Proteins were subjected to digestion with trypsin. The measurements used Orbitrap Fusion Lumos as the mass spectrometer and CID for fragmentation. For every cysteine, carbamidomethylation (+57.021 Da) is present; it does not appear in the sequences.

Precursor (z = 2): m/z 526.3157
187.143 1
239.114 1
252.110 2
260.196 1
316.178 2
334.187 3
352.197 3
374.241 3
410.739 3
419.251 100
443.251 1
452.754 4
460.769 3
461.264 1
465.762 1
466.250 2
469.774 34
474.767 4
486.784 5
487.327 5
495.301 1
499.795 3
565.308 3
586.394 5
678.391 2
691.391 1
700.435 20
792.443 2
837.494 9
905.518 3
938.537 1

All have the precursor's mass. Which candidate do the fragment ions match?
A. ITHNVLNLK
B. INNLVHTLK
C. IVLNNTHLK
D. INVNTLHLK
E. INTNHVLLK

Choose A, ITHNVLNLK. Matching b and y ions: 14 for A, 6 for B, 5 for C, 5 for D and 5 for E.

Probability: 99%
Identified fragments: a2 (187.143); TH internal (239.114); HN internal (252.110); y2 (260.196); b3-H2O (334.187); b3 (352.197); y3 (374.241); y7-NH3(2+) (410.739); y7(2+) (419.251); y8-H2O(2+) (460.769); y8-NH3(2+) (461.264); y8(2+) (469.774); y4 (487.327); b5 (565.308); y5 (586.394); b6 (678.391); y6 (700.435); b7 (792.443); y7 (837.494); b8 (905.518); y8 (938.537)